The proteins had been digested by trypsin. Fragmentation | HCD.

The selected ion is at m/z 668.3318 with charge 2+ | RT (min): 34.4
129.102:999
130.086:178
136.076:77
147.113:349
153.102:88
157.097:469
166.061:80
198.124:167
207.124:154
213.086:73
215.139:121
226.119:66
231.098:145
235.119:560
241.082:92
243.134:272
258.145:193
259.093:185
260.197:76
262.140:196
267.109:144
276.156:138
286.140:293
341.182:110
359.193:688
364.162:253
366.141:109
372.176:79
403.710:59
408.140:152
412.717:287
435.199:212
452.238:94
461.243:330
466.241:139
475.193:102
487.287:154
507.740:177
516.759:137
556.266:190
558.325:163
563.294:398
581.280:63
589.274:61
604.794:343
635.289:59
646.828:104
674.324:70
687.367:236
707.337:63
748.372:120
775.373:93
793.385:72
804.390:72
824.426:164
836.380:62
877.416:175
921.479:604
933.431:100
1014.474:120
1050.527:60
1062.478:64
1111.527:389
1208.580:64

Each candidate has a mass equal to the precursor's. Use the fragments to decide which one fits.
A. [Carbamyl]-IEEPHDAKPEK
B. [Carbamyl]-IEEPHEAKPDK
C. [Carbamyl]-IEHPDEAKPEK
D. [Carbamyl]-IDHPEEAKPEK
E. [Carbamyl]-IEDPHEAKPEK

B, that is, [Carbamyl]-IEEPHEAKPDK. Series b and y, matched ions: 10 for A, 13 for B, 6 for C, 4 for D and 6 for E.

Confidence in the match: confident, 99%
Marked peaks:
129.102: a(1)
130.086: y(1)-NH3
147.113: y(1)
157.097: b(1)
207.124: PH-CO internal
213.086: PD internal
231.098: EE-CO internal
235.119: PH internal
241.082: EE-H2O internal
258.145: a(2)
259.093: EE internal
262.140: y(2)
267.109: HE internal
286.140: b(2)
341.182: y(3)-H2O
359.193: y(3)
364.162: EPH internal
403.710: y(7)-H2O 2+
412.717: y(7) 2+
435.199: PHEA internal
452.238: y(8)-H2O 2+
461.243: y(8) 2+
466.241: HEAK internal
487.287: y(4)
516.759: y(9)-H2O 2+
558.325: y(5)
563.294: PHEAK internal
581.280: y(10)-H2O 2+
687.367: y(6)
824.426: y(7)
921.479: y(8)
1050.527: y(9)